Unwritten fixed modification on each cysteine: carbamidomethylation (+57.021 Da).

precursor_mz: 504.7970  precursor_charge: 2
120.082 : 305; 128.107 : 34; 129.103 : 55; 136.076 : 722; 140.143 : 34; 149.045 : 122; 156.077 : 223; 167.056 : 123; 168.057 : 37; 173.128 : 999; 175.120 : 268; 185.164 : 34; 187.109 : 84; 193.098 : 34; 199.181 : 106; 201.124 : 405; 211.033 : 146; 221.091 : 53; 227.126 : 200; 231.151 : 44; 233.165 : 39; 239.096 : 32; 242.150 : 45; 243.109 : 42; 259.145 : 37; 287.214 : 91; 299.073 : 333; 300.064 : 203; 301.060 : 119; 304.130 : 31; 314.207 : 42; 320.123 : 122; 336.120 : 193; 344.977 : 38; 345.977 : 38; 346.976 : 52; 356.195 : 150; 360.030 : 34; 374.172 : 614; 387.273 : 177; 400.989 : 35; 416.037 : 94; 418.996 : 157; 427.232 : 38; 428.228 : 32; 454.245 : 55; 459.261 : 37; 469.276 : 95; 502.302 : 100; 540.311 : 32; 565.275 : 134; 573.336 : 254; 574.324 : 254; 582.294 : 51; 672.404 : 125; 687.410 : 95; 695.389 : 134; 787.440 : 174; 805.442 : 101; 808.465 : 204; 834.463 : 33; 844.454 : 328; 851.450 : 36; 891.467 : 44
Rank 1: TVLLQNIAH
Probability: 99%
Other candidates: none found
PTMs: none
Molecular formula: C45H77N13O13
Theoretical neutral mass: 1007.5764 Da
Precursor mass error: +3.0 ppm
Matched intensity: 28%
Backbone bonds with an ion: 5 of 8
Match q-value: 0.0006
Protein: Transcription termination factor Rho (rho, Q57AJ4)
Position in protein: 188-196
Organism: Brucella abortus
Measured neutral mass: 1007.579 Da
Fragment ions:
120.082 : 305 [unassigned]; 128.107 : 34 [unassigned]; 129.103 : 55 [unassigned]; 136.076 : 722 [unassigned]; 140.143 : 34 [unassigned]; 149.045 : 122 [unassigned]; 156.077 : 223 [y1+]; 167.056 : 123 [unassigned]; 168.057 : 37 [unassigned]; 173.128 : 999 [a2+]; 175.120 : 268 [unassigned]; 185.164 : 34 [unassigned]; 187.109 : 84 [unassigned]; 193.098 : 34 [unassigned]; 199.181 : 106 [unassigned]; 201.124 : 405 [b2+]; 211.033 : 146 [unassigned]; 221.091 : 53 [unassigned]; 227.126 : 200 [unassigned]; 231.151 : 44 [unassigned]; 233.165 : 39 [unassigned]; 239.096 : 32 [unassigned]; 242.150 : 45 [unassigned]; 243.109 : 42 [unassigned]; 259.145 : 37 [unassigned]; 287.214 : 91 [unassigned]; 299.073 : 333 [unassigned]; 300.064 : 203 [unassigned]; 301.060 : 119 [unassigned]; 304.130 : 31 [unassigned]; 314.207 : 42 [b3+]; 320.123 : 122 [unassigned]; 336.120 : 193 [unassigned]; 344.977 : 38 [unassigned]; 345.977 : 38 [unassigned]; 346.976 : 52 [unassigned]; 356.195 : 150 [internal LQN]; 360.030 : 34 [unassigned]; 374.172 : 614 [unassigned]; 387.273 : 177 [unassigned]; 400.989 : 35 [unassigned]; 416.037 : 94 [unassigned]; 418.996 : 157 [unassigned]; 427.232 : 38 [internal QNIA]; 428.228 : 32 [unassigned]; 454.245 : 55 [y4+]; 459.261 : 37 [unassigned]; 469.276 : 95 [internal LLQN]; 502.302 : 100 [unassigned]; 540.311 : 32 [unassigned]; 565.275 : 134 [y5-NH3+]; 573.336 : 254 [unassigned]; 574.324 : 254 [unassigned]; 582.294 : 51 [y5+]; 672.404 : 125 [unassigned]; 687.410 : 95 [unassigned]; 695.389 : 134 [y6+]; 787.440 : 174 [unassigned]; 805.442 : 101 [unassigned]; 808.465 : 204 [y7+]; 834.463 : 33 [unassigned]; 844.454 : 328 [unassigned]; 851.450 : 36 [unassigned]; 891.467 : 44 [unassigned]

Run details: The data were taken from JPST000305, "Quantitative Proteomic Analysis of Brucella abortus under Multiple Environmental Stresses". Sample species: Brucella abortus. The sample: strain: 104-M; material: cells. Cleavage enzyme: trypsin. These spectra were measured on Q Exactive.